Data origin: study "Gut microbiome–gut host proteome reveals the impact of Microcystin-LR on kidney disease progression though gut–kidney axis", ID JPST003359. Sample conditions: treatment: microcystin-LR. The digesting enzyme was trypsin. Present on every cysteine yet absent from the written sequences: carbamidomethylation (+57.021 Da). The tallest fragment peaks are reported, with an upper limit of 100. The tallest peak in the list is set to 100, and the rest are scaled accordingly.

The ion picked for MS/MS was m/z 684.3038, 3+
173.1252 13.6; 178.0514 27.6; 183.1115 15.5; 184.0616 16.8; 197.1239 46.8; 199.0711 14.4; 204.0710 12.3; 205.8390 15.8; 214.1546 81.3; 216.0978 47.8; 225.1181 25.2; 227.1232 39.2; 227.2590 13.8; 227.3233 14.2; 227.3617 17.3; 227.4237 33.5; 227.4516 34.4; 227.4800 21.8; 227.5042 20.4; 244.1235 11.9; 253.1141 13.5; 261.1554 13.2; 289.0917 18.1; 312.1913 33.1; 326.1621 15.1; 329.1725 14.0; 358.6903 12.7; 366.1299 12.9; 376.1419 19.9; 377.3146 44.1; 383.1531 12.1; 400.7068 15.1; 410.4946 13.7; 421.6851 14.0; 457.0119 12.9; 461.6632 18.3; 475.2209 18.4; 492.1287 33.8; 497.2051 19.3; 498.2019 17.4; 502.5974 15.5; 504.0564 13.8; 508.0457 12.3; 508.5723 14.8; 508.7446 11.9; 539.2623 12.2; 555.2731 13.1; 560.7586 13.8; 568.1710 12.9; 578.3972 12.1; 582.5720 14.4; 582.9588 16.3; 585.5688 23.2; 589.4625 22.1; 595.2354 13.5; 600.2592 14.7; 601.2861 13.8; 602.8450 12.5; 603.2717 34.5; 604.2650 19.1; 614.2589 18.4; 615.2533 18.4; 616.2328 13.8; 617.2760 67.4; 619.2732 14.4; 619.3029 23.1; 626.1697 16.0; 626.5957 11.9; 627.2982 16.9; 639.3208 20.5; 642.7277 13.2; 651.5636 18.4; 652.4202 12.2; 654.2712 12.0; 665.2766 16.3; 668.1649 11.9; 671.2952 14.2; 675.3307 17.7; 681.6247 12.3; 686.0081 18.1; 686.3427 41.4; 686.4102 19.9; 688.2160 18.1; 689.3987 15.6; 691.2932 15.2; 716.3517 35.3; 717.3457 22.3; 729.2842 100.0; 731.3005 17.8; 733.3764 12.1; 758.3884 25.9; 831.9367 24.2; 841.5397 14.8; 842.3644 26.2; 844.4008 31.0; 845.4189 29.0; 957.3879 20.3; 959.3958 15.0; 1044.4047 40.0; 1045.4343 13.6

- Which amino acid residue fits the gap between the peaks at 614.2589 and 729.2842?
  A gap of 115.0253 fits aspartate (D), residue mass 115.0269.

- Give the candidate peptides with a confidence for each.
  QIPYDVQYSDIDYM[Oxidation]ER
Posterior probability: 0.99

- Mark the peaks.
  214.1546 -> a2; 225.1181 -> b2-NH3; 366.1299 -> int(YSD); 376.1419 -> int(PYD); 421.6851 -> y6 2+; 475.2209 -> int(PYDV); 595.2354 -> y9-H2O 2+; 600.2592 -> b5-NH3; 603.2717 -> int(PYDVQ); 604.2650 -> y9 2+; 614.2589 -> y4; 617.2760 -> b5; 665.2766 -> y5-CH4SO; 716.3517 -> b6; 717.3457 -> b6 iso1; 729.2842 -> y5; 842.3644 -> y6; 844.4008 -> b7; 957.3879 -> y7; 1044.4047 -> y8